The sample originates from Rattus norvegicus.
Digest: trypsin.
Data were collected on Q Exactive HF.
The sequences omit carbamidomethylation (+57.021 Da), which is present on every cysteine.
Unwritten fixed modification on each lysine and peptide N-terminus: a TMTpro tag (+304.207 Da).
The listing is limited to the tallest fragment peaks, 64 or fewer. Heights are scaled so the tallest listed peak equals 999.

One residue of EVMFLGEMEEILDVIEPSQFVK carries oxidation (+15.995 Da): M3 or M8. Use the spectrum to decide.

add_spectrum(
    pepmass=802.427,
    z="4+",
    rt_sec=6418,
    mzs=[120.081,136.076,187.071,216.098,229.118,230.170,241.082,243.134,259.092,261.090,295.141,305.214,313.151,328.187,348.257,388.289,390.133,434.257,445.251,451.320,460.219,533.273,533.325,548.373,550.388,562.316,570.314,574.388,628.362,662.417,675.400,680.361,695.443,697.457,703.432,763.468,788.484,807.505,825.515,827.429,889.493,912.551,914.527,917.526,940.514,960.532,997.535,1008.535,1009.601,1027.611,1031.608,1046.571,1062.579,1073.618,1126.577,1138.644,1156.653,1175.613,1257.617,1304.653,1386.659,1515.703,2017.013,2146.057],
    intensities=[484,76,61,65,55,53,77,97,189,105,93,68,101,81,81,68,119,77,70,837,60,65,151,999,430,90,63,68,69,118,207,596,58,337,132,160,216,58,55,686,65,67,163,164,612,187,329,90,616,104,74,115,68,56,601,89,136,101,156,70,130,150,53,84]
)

When tested against b4 at 827.429, b5 at 940.514 and b7 at 1126.577, the placement at M3 holds and the placement at M8 does not. M3 is the site: EVM(ox)FLGEMEEILDVIEPSQFVK.

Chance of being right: 99%
Peaks accounted for: imm(F) (120.08), GE internal (187.07), SQ internal (216.10), LD internal (229.12), EE-H2O internal (241.08), EI internal (243.13), EE internal (259.09), EM internal (261.09), PSQ-H2O internal (295.14), intact tag (305.21), PSQ internal (313.15), LDV internal (328.19), EME internal (390.13), b1 (434.26), y1 (451.32), PSQF internal (460.22), b2 (533.33), y2 (550.39), b3 (680.36), y3 (697.46), y4-H2O (807.51), y4 (825.52), b4 (827.43), y5 (912.55), b5 (940.51), b6 (997.54), y6 (1009.60), b7-CH4SO (1062.58), b7 (1126.58), y7 (1138.64), b8 (1257.62), b9 (1386.66), b10 (1515.70)